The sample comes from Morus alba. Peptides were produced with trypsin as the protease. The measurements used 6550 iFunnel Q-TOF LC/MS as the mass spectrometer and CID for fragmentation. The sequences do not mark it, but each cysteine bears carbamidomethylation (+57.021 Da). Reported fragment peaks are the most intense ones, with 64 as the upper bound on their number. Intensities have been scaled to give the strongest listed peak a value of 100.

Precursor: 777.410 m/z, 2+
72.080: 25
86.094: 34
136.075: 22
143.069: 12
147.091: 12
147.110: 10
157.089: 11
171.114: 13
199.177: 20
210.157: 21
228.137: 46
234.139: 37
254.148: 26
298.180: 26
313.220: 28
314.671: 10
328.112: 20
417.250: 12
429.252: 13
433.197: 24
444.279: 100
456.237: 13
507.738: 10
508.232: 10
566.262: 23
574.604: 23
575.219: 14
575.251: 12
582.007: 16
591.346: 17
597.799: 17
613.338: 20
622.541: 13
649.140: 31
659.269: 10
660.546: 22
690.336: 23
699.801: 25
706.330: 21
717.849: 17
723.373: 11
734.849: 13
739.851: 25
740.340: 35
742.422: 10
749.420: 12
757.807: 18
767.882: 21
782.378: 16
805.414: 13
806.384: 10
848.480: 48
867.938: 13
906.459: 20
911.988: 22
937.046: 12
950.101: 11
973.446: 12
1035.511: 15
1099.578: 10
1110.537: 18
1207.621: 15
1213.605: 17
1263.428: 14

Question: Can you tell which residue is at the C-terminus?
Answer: Lysine, i.e. K.

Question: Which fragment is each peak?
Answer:
m/z 72.080: imm V
m/z 86.094: imm L/I
m/z 136.075: imm Y
m/z 147.110: y1
m/z 171.114: b2
m/z 228.137: b3
m/z 234.139: y2
m/z 444.279: y4
m/z 456.237: b5
m/z 591.346: y5
m/z 706.330: b7
m/z 749.420: y7
m/z 805.414: b8
m/z 848.480: y8
m/z 906.459: b9
m/z 1110.537: b11
m/z 1207.621: b12
m/z 1213.605: y11

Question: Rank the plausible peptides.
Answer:
1. LGGLDSYVTGFPISK	good